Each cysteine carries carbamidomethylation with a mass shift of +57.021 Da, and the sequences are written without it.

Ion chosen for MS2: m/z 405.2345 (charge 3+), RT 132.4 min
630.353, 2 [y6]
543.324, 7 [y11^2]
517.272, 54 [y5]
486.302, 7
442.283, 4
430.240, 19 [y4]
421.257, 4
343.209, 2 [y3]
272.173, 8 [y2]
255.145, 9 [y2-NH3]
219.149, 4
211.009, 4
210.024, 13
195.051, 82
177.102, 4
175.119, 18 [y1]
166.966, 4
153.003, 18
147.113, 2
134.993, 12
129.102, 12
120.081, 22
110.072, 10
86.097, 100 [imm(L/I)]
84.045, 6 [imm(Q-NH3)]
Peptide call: QLAASLLSSAPR, confident
Modified residues: none
Molecular formula: C52H92N16O17
Calculated mass: 1212.6826 Da
Precursor error: -0.8 ppm
Share of listed intensity explained: 53%
Backbone bonds with an ion: 7 of 11
Residues the ladder does not order: L2-L6

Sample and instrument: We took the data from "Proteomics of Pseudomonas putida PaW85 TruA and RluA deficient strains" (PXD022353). Organism of origin: Pseudomonas putida KT2440. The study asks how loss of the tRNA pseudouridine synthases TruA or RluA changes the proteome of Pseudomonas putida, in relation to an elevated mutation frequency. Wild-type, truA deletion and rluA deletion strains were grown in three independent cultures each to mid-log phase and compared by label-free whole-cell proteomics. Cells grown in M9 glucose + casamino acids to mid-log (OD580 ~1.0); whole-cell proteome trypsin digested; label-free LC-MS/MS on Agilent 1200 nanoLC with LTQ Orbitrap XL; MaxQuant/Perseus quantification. Experimental condition: strain: PaW85 (KT2440 isogenic); material: whole cells; genotype: wild type; medium: M9 glucose + casamino acids; time: mid-log phase. The protease used was trypsin. What were the spectra measured on? LTQ Orbitrap XL.